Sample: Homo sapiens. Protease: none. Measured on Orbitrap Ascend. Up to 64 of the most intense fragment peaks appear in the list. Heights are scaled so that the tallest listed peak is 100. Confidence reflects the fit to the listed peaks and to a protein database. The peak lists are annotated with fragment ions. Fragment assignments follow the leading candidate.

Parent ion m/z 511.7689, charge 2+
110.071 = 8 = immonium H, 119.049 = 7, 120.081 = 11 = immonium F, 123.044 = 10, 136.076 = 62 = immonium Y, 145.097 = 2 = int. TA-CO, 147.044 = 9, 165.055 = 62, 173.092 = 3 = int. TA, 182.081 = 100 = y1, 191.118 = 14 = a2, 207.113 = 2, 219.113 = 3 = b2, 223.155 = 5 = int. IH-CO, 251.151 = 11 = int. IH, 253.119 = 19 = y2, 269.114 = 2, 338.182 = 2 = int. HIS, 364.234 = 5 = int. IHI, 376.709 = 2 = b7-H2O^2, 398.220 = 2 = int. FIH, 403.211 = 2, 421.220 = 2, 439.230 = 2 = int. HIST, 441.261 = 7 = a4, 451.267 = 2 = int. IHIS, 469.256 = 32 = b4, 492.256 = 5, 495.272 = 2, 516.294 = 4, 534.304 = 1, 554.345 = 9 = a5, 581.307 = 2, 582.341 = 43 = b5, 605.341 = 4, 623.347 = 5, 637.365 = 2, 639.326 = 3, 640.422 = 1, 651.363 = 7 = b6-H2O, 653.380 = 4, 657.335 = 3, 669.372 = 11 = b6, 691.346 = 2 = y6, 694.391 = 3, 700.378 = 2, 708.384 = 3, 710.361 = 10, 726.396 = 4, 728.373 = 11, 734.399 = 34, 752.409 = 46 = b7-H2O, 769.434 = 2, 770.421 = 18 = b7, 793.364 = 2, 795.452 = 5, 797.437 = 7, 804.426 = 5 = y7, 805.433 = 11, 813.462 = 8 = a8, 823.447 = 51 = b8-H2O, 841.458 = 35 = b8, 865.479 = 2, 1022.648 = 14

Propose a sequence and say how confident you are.
AFIHISTAY - 0.99

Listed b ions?
b2, b4, b5, b6, b7 and b8.

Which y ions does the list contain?
y1, y2, y6 and y7.

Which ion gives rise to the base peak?
It is y1 at m/z 182.081: the last residue (Y), charge 1+.

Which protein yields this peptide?
Fatty acyl-CoA reductase 2 (FAR2, Q96K12), residues 147 to 155.